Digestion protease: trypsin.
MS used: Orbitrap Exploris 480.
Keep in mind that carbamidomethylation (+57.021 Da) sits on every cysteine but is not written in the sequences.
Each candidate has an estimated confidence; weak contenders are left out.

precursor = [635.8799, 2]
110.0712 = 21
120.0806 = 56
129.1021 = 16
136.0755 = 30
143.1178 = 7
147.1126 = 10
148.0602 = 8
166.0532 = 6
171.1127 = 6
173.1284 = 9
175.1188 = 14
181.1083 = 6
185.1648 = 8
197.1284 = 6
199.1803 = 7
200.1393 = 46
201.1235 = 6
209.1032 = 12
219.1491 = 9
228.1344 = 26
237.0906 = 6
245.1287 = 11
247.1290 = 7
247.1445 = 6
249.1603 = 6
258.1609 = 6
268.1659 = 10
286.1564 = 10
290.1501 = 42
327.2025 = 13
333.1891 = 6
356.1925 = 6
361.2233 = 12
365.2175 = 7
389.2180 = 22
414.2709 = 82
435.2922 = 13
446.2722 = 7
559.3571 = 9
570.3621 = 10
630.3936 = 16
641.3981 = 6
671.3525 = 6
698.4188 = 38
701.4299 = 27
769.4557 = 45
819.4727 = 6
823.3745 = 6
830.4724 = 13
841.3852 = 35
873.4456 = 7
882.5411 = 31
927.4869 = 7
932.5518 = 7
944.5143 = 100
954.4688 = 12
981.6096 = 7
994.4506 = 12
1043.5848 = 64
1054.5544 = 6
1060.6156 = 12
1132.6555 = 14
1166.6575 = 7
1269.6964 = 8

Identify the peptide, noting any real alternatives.
- AAFVIAGAGVPVAK (very high, 99%)

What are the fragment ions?
414.2709 y4, 120.0806 Imm-F, 200.1393 y2-H2O, 769.4557 y9, 290.1501 b3, 698.4188 y8, 882.5411 y10, 228.1344 AGV internal, 389.2180 b4, 129.1021 y1-H2O, 361.2233 a4, 570.3621 y6, 147.1126 y1, 268.1659 PVA internal, 981.6096 y11, 641.3981 y7, 201.1235 y2-NH3